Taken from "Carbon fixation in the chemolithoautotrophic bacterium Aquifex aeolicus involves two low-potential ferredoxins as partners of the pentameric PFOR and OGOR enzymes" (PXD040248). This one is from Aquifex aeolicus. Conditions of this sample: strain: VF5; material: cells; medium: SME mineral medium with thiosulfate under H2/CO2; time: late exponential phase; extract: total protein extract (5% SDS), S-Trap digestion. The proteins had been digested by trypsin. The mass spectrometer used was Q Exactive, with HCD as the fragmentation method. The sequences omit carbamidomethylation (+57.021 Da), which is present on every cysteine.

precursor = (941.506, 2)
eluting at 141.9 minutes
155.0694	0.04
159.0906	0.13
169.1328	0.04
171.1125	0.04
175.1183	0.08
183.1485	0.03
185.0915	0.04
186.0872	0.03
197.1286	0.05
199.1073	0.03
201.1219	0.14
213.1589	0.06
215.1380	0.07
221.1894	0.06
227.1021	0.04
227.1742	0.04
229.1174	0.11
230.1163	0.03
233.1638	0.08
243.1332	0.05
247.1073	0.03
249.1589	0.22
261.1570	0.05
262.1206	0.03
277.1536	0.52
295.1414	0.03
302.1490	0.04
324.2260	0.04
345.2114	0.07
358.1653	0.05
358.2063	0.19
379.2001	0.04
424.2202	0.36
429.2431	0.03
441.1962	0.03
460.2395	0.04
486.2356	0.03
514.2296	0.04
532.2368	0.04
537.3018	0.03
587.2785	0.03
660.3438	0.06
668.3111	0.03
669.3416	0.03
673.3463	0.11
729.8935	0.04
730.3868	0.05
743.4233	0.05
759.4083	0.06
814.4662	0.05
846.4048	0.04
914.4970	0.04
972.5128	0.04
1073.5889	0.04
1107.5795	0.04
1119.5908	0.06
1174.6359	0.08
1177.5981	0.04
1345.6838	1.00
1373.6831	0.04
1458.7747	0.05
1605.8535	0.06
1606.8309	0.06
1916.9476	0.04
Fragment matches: y11 1345.68 | b2 277.15 | b3 424.22 | a2 249.16 | imm. W 159.09 | y11^2 673.35 | IF-CO internal 233.16 | y1 175.12 | LE-CO internal 215.14 | y9 1119.59 | y6 759.41 | y5 660.34 | y13 1605.85 | y12 1458.77 | LE internal 243.13 | IF internal 261.16 | y8 972.51 | y12^2 729.89 | PE internal 227.10 | PEFNV internal 587.28 | PE-CO internal 199.11 | GWLE internal 486.24 | b4 537.30
Candidates:
1) YIFIPEFNVVGWLER 90%
PTMs: none
Chemical formula: C93H132N20O22
Theoretical neutral mass: 1880.9825 Da
Matched intensity: 61%
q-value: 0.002